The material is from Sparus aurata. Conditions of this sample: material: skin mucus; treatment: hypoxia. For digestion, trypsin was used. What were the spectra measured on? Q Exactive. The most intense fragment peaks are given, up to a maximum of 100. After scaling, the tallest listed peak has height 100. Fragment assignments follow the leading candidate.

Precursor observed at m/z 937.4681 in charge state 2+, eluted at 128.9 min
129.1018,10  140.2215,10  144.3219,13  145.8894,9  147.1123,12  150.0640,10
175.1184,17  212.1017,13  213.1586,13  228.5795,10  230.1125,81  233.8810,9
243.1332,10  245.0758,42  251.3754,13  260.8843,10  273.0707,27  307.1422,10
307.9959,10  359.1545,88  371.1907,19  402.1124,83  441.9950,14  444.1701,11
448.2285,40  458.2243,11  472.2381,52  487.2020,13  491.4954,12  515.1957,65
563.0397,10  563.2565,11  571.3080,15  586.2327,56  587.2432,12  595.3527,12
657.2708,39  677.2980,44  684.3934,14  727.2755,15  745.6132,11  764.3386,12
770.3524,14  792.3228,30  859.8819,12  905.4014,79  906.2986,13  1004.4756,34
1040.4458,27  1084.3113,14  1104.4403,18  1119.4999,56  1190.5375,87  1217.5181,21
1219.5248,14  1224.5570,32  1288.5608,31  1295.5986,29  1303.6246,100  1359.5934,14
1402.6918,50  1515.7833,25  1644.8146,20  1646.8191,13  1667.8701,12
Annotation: 175.1184: y1 +R; 448.2285: y3 +SW; 563.2565: y4 +D; 677.2980: y5 +N; 792.3228: y6 +D; 905.4014: y7 +I; 1004.4756: y8 +V; 1119.4999: y9 +D; 1190.5375: y10 +A; 1303.6246: y11 +L; 1402.6918: y12 +V; 1515.7833: y13 +I; 1644.8146: y14 +E; 230.1125: b2 +TQ; 359.1545: b3 +E; 472.2381: b4 +I; 571.3080: b5 +V; 684.3934: b6 +L; 212.1017: b2-18; 213.1586: int IV; 243.1332: int EI; 371.1907: int QEI
Proposed peptide: TQEIVLADVIDNDSWR
Certainty: 99%
Mods: none
Formula: C81H128N22O29
Precursor error: -0.1 ppm
Share of listed intensity explained: 52%
Backbone bonds with an ion: 13 of 15
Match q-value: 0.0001
From protein: PurE domain-containing protein (PAICS, A0A671TYT7)
Taxon: Sparus aurata
Residues the ladder does not order: T1-Q2, S14-W15